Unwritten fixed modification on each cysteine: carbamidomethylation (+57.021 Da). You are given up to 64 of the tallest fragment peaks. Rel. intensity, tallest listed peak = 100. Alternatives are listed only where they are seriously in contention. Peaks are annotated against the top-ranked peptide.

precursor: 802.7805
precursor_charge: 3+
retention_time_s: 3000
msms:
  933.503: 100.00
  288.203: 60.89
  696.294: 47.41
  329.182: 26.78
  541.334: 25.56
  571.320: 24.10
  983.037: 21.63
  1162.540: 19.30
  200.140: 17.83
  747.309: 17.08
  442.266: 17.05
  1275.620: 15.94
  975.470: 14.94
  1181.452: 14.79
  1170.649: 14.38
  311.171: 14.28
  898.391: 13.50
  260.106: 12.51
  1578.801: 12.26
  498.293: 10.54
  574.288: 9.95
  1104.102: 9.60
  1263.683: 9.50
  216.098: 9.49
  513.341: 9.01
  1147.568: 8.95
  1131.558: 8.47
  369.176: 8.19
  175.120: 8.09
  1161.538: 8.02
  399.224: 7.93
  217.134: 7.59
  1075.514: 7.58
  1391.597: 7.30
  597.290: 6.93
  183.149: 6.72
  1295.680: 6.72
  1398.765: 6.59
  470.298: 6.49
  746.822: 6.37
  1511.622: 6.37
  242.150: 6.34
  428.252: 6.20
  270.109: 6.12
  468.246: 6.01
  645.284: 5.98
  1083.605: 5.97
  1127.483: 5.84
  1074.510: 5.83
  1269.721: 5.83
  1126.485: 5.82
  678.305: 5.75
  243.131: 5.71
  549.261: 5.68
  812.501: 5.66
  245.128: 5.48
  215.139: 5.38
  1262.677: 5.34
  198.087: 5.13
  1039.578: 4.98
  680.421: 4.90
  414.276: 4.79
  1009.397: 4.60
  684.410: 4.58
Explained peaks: 175.12 = y(1); 200.14 = b(2); 270.11 = int(PGD); 288.20 = y(2); 311.17 = b(3)-H2O; 329.18 = b(3); 369.18 = int(VPGD); 442.27 = b(4); 468.25 = int(PGDVV); 470.30 = int(KEIV); 513.34 = a(5); 541.33 = b(5); 571.32 = y(5); 597.29 = int(PGDVVE); 684.41 = y(6); 812.50 = y(7); 933.50 = y(18)++; 983.04 = y(19)++; 1039.58 = y(20)++; 1104.10 = y(21)++; 1170.65 = y(11); 1269.72 = y(12); 1398.77 = y(13)
Ranked matches:
  AKEIVPGDVVEVSVGDKIPADIR (firm)
Modifications: none
Molecular formula: C106H180N28O35
Calculated monoisotopic mass: 2405.3166 Da
Intensity explained: 52%
Species: Psylliodes chrysocephalus
Neutral mass: 2405.320 Da
Order not fixed by the main ion series: A1-K2, P6-V10, S13-D16, P19-D21

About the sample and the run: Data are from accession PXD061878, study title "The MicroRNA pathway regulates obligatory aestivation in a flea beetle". Origin (species): Psylliodes chrysocephalus. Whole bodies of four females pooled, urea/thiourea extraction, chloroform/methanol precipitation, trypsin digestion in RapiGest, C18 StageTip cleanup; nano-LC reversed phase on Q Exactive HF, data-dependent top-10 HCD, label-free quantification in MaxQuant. Sample details: material: whole body, adult females (pool of 4). Protease: trypsin. The data were collected using HCD fragmentation.